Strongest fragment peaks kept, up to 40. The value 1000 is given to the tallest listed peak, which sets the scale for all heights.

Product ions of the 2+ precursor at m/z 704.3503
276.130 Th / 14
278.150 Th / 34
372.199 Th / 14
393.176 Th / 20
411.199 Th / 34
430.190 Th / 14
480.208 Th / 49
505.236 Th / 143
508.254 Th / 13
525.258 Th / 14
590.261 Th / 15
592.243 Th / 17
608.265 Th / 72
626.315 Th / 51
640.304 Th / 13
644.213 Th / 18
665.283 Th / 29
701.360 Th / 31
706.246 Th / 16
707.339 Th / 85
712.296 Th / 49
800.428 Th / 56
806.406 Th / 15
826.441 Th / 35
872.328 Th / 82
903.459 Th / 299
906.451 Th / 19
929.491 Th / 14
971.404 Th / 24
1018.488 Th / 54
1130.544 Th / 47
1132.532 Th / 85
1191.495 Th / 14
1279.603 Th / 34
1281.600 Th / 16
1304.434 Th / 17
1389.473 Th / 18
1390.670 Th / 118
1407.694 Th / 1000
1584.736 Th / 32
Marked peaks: 278.15: y2+, 393.18: y3+, 480.21: y4+, 608.27: y5+, 707.34: y6+, 806.41: y7+, 903.46: y8+, 1018.49: y9+, 1132.53: y10+, 1279.60: y11+, 640.30: y11++, 505.24: b4+, 701.36: b6+, 800.43: b7+, 1130.54: b10+, 590.26: y5-H2O+, 372.20: b3-H2O+, 1407.69: p+, 430.19: internal VQSD, 626.32: internal PVVQSD
ID: KFNDPVVQSDMK, probability 0.99
PTMs: none
Molecular formula: C61H98N16O20S
Calculated mass: 1406.6864 Da
Backbone bonds with an ion: 10 of 11
Precursor neutral mass: 1406.686 Da

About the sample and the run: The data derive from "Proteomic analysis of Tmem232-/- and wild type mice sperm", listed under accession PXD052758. Sample organism: Mus musculus. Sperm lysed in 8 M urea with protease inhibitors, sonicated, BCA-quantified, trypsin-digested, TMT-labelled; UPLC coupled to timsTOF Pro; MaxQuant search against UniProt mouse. Recorded for this sample: material: sperm from caudal epididymis; time: 8 weeks old; multiplexed genotypes: Tmem232 knockout and wild type. The protease here was trypsin. These spectra were measured on timsTOF Pro. Fragment m/z values are singly charged equivalents where a charge could be assigned, and as recorded otherwise.